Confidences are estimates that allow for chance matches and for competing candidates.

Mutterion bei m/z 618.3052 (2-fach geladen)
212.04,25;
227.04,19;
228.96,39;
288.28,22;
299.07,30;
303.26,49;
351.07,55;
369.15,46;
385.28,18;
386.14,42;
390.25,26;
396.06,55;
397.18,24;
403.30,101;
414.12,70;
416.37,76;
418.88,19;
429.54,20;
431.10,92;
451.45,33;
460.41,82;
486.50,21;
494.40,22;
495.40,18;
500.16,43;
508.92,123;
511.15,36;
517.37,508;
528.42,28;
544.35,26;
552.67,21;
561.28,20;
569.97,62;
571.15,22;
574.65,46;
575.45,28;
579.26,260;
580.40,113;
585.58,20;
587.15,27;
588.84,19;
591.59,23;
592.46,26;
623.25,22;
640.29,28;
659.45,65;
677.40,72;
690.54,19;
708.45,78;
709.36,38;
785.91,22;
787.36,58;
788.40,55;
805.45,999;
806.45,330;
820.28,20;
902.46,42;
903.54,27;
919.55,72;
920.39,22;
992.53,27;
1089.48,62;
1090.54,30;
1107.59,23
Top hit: SDNNPEYLRK, 99%
Formula: C52H82N16O19
Calculated mass: 1234.5942 Da
Bond coverage: 8 of 9
Organism: Mesomycoplasma hyopneumoniae
Residues the ladder does not order: S1-D2
Fragment annotation: b3-H2O 299.07, y2 303.26, y6++ or a4 403.30, b4-NH3 414.12, y3 416.37, b4 431.10, y7++ 460.41, b5-NH3 511.15, y8++ 517.37, y4 579.26, y4 isotope 580.40, b6-NH3 640.29, y5 708.45, y5 isotope 709.36, y6 805.45, y6 isotope 806.45, b7 820.28, y7-NH3 902.46, y7-NH3 isotope 903.54, y7 919.55, y7 isotope 920.39, b9 1089.48, b9 isotope 1090.54

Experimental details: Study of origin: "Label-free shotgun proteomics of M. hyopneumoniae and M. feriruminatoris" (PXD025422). The study's record names Mesomycoplasma hyopneumoniae 232 and Mycoplasma feriruminatoris. The sample: strain: 232; material: cells; medium: Hayflick medium without glucose with 0.5% sodium pyruvate; time: 48 h growth. Enzyme used for proteolysis: trypsin. Fragmentation by CID; spectra measured on LTQ Orbitrap Velos. Expect fragment mass errors of up to 0.5 m/z.